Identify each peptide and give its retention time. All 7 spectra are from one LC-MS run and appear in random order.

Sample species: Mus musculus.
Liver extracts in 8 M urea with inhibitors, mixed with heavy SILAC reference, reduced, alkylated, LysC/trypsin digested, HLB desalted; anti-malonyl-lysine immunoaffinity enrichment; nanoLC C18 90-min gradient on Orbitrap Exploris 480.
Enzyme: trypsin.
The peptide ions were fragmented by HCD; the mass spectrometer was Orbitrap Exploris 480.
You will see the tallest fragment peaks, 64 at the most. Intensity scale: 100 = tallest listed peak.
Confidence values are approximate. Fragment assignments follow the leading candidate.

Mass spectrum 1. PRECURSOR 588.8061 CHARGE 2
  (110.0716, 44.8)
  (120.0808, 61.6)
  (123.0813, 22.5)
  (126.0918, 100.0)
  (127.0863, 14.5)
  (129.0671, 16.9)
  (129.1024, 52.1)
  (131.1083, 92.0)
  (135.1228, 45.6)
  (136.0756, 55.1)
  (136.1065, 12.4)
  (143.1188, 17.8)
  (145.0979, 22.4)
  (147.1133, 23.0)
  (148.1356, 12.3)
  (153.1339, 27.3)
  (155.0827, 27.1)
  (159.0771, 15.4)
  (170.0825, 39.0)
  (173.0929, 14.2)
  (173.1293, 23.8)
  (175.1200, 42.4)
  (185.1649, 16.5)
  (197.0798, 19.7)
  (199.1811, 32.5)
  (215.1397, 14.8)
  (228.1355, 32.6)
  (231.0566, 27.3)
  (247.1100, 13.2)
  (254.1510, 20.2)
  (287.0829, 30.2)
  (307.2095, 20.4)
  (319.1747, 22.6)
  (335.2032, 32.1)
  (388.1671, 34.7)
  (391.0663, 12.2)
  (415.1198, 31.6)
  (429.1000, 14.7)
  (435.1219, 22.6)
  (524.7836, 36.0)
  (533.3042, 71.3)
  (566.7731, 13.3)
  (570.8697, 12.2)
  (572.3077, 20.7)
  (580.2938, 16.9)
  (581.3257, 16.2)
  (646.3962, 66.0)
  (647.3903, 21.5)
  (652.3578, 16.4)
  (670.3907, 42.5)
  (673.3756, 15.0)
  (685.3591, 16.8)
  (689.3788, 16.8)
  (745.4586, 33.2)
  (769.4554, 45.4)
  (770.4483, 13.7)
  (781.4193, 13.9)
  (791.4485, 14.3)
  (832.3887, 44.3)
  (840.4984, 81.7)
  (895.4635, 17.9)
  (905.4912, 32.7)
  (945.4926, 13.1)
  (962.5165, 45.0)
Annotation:
y5: 533.3042
y6: 646.3962
y9: 962.5165
y1: 175.1200
y7: 745.4586
y8: 905.4912
y3: 319.1747
prec-NH3 2+: 580.2938
y9-NH3: 945.4926
Candidate: K[+86.0004]GC[+57.0215]VITISGR (confidence 0.99)
Recorded at 37.6 min

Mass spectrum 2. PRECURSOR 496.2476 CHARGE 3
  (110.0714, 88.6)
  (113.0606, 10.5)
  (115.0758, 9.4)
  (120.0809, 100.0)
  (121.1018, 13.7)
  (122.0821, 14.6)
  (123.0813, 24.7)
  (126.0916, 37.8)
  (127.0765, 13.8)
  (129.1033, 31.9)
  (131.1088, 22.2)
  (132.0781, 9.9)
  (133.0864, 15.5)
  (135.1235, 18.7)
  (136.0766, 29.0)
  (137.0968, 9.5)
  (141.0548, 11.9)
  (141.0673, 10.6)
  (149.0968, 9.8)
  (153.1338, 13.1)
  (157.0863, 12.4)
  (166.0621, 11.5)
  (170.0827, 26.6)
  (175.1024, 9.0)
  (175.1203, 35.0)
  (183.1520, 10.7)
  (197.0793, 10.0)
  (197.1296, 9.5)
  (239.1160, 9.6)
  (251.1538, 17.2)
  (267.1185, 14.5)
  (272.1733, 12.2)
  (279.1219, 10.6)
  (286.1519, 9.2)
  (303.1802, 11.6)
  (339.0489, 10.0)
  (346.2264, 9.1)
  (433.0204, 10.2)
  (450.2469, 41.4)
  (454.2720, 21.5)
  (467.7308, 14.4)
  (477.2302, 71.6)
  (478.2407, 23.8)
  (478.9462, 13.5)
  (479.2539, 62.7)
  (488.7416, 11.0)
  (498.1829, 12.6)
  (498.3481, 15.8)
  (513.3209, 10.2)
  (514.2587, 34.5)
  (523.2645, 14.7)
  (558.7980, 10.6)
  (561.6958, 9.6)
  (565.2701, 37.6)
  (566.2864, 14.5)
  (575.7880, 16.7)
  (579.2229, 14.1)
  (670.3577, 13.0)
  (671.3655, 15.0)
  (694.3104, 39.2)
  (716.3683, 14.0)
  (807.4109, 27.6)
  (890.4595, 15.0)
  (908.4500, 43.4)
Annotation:
Imm-F: 120.0809
Imm-H: 110.0714
y7: 908.4500
y3: 450.2469
y5: 694.3104
y4: 565.2701
y1: 175.1203
y8-H2O 2+: 514.2587
y6: 807.4109
y8 2+: 523.2645
y2: 303.1802
y2-NH3: 286.1519
Candidate: NK[+86.0004]IHTLEDFQR (confidence 0.99)
Recorded at 45.2 min

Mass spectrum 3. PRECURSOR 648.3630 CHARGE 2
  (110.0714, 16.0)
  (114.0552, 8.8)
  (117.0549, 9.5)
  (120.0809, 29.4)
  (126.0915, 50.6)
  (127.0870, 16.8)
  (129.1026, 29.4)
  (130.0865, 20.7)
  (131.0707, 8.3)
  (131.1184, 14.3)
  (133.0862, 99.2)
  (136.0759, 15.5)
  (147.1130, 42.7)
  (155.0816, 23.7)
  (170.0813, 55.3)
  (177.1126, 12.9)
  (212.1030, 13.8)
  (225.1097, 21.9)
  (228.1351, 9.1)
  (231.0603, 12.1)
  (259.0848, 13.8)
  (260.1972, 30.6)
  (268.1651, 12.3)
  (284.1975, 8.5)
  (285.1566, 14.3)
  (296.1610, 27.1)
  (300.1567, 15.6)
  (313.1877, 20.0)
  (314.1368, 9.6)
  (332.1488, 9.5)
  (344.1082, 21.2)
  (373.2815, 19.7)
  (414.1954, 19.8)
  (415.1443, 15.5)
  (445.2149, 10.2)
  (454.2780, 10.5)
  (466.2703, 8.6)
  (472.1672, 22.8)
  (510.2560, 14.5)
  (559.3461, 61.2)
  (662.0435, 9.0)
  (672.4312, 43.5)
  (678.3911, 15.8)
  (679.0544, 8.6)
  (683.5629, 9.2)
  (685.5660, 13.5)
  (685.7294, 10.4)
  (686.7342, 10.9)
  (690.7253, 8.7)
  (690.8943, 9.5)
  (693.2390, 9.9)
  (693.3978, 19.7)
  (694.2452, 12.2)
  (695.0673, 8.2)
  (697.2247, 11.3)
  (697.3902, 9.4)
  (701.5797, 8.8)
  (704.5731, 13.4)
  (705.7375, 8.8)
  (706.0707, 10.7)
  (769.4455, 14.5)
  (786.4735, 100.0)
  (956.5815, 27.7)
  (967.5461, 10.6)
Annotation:
y7: 786.4735
y5: 559.3461
y6: 672.4312
y1: 147.1130
y2: 260.1972
y1-H2O: 129.1026
b3: 296.1610
a2: 155.0816
y1-NH3: 130.0865
y3: 373.2815
int(LGE): 300.1567
b4: 510.2560
y7-NH3: 769.4455
int(NLG): 285.1566
a3: 268.1651
Candidate: [-17.0265]-QALK[+86.0004]NLGEILK (confidence 0.99)
Recorded at 78.5 min

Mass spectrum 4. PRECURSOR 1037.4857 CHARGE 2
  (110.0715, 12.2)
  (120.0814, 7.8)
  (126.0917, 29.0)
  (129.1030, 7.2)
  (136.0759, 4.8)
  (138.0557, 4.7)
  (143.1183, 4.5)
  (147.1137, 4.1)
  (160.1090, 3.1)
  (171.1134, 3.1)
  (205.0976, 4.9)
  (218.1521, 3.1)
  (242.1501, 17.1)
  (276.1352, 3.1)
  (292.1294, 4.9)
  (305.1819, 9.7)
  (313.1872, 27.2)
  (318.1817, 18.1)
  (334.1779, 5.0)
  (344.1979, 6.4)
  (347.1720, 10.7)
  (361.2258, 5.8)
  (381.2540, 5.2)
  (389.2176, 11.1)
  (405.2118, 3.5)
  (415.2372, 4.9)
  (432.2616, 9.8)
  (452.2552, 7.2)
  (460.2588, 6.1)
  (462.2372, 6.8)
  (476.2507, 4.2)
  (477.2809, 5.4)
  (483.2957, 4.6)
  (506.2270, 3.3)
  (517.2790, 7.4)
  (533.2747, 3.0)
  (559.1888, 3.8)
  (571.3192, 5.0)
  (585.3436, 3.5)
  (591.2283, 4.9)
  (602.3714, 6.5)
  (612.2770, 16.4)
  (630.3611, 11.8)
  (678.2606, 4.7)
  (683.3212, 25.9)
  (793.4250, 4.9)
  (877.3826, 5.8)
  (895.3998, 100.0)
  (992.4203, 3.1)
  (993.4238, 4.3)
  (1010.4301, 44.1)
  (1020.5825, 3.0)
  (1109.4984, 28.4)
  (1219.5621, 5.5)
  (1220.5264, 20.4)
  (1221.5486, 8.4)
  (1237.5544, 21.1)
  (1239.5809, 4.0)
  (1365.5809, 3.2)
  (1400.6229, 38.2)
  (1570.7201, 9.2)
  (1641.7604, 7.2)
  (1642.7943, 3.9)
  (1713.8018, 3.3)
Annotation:
y8: 895.3998
y9: 1010.4301
y12: 1400.6229
y10: 1109.4984
int(GIAA): 313.1872
y6: 683.3212
y11: 1237.5544
y11-NH3: 1220.5264
b3: 318.1817
int(GIA): 242.1501
y5: 612.2770
b4: 389.2176
a5: 432.2616
y3: 305.1819
Imm-F: 120.0814
y1-H2O: 129.1030
y4: 452.2552
b5: 460.2588
a4: 361.2258
y8-H2O: 877.3826
y11-H2O: 1219.5621
int(YQ): 292.1294
b2: 205.0976
int(PDAC[+57.0215]F): 591.2283
Imm-Y: 136.0759
int(PDAC[+57.0215]FS): 678.2606
int(GI-CO): 143.1183
y1: 147.1137
int(K[+86.0004]YQ): 506.2270
y9-H2O: 992.4203
y2: 218.1521
int(GI): 171.1134
Candidate: FGIAAK[+86.0004]YQVDPDAC[+57.0215]FSAK (confidence 0.99)
Recorded at 62.1 min

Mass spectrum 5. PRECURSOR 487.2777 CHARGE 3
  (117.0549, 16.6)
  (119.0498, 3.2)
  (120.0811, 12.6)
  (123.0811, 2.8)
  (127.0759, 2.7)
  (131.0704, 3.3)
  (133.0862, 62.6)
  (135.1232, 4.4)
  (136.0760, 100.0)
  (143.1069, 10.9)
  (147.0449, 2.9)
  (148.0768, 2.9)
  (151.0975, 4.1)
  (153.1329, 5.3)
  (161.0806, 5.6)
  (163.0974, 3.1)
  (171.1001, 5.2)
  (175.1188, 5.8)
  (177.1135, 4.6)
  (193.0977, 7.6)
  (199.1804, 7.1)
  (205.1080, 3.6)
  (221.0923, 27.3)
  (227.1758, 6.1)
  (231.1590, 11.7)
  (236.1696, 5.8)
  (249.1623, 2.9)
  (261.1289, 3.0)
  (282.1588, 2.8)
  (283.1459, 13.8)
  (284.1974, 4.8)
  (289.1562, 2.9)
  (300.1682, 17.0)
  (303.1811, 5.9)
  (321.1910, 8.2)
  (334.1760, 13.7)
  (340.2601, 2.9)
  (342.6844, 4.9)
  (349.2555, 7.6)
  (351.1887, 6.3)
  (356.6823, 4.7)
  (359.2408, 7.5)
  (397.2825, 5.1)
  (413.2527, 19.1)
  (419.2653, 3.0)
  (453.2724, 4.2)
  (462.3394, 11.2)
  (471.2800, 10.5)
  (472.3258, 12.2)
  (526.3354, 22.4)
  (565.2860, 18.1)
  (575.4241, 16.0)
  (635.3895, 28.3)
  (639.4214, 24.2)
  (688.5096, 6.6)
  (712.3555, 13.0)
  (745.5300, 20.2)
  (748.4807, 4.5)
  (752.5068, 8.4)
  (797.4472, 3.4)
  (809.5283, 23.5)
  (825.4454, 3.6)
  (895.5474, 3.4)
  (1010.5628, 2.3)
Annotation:
Imm-Y: 136.0760
y5: 635.3895
b5: 565.2860
b5 2+: 283.1459
b6: 712.3555
Imm-F: 120.0811
y4: 472.3258
y3: 359.2408
b3: 351.1887
y1: 175.1188
b6 2+: 356.6823
y6: 748.4807
b7: 825.4454
a7: 797.4472
y7: 895.5474
y8: 1010.5628
Candidate: RGHVDFIYLALR (confidence 0.99)
Recorded at 60.0 min

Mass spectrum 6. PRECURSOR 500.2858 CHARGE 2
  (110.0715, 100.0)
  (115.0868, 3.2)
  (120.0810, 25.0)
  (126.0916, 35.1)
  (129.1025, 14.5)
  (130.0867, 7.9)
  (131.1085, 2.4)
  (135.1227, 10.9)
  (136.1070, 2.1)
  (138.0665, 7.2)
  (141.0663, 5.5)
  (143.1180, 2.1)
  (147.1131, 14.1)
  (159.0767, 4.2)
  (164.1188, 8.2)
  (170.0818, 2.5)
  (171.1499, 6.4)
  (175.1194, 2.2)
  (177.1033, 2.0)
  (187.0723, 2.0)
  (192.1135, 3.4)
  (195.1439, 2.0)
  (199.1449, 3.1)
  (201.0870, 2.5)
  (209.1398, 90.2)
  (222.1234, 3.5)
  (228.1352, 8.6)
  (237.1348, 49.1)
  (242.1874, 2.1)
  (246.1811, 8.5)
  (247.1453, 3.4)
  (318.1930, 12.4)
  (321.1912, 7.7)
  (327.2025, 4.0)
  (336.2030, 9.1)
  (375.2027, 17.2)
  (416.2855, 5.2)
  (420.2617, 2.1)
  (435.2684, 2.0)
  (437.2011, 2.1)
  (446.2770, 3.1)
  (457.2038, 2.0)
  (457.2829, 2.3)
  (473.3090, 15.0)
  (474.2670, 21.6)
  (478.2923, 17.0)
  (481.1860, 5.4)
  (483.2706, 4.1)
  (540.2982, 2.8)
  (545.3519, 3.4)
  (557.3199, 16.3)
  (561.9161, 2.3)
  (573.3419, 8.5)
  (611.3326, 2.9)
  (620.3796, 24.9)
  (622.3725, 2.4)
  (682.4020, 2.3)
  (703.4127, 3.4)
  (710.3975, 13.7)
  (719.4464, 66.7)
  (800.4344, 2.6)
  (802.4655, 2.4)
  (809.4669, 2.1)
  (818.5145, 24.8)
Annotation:
Imm-H: 110.0715
a2: 209.1398
b2: 237.1348
Imm-F: 120.0810
y1-H2O: 129.1025
y1: 147.1131
b3-H2O: 318.1930
b3: 336.2030
y2: 246.1811
y1-NH3: 130.0867
int(VV-CO): 171.1499
b4: 483.2706
int(VF): 247.1453
int(VV): 199.1449
b5: 540.2982
Candidate: HVVFGK[+86.0004]VK (confidence 0.99)
Recorded at 30.4 min

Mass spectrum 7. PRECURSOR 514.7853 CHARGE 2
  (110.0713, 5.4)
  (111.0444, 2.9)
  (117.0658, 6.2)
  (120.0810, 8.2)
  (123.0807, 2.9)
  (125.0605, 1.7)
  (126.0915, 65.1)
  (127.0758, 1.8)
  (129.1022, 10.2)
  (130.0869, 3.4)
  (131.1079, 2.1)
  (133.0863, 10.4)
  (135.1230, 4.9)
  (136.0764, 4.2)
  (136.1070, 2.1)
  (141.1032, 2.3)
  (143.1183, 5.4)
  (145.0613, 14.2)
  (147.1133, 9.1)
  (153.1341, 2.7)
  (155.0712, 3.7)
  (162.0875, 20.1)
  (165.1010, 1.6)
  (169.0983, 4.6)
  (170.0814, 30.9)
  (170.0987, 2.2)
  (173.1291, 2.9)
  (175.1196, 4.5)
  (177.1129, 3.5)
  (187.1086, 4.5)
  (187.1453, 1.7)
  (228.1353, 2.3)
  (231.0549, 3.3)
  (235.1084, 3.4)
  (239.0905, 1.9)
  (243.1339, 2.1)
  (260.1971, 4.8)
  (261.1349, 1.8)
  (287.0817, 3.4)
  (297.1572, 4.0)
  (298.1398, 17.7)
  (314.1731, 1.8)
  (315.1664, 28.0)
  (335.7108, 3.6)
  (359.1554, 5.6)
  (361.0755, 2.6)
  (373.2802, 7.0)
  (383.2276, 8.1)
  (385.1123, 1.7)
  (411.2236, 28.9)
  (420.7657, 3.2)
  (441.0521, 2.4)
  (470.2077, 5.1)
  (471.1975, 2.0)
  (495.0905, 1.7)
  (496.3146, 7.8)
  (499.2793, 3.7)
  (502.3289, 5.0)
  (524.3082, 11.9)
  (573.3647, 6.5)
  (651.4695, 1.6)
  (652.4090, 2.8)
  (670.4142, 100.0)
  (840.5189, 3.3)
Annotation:
y6: 670.4142
int(PAEL): 411.2236
int(PAE): 298.1398
b2: 145.0613
int(PAELL): 524.3082
y1-H2O: 129.1022
y1: 147.1133
y3: 373.2802
y5: 573.3647
a2: 117.0658
b3: 359.1554
y4: 502.3289
y2: 260.1971
y6 2+: 335.7108
y1-NH3: 130.0869
y6-H2O: 652.4090
int(AEL): 314.1731
Candidate: SGK[+86.0004]PAELLK (confidence 0.99)
Recorded at 37.7 min